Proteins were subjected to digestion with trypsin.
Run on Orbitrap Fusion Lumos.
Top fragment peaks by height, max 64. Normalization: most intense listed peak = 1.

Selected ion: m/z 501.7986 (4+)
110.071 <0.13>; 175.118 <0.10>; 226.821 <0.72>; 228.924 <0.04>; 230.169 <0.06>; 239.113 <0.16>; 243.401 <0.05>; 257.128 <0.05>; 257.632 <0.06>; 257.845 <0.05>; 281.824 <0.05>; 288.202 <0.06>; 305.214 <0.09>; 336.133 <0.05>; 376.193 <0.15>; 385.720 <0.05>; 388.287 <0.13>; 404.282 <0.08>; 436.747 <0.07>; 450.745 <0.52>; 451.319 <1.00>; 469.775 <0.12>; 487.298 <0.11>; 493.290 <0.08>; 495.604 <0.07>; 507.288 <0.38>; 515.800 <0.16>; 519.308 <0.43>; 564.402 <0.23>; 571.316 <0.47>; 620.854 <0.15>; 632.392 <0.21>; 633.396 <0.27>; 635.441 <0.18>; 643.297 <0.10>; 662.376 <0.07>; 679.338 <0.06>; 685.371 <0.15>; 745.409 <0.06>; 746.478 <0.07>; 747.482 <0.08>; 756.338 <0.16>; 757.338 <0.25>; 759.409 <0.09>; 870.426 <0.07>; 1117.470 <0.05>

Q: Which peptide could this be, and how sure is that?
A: THDNK[TMTpro]LQVEAIK[TMTpro]
Match confidence: 99%
Lower-ranked matches: none

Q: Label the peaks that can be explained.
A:
110.071	Imm-H
239.113	b2
305.214	intact tag
336.133	b3-H2O
450.745	b5++
451.319	y1
487.298	y6-H2O++
507.288	b6++
564.402	y2
571.316	b7++
620.854	b8++
635.441	y3
662.376	int(DNK[TMTpro])
685.371	b9++
746.478	y4-H2O

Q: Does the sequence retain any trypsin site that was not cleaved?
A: 1 in total, after K5.

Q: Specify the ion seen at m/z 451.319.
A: Ion y1 is the peak at m/z 451.319: the last residue (K), charge 1+.

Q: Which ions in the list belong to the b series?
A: b2, b5, b6, b7, b8 and b9.

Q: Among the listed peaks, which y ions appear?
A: y1, y2 and y3.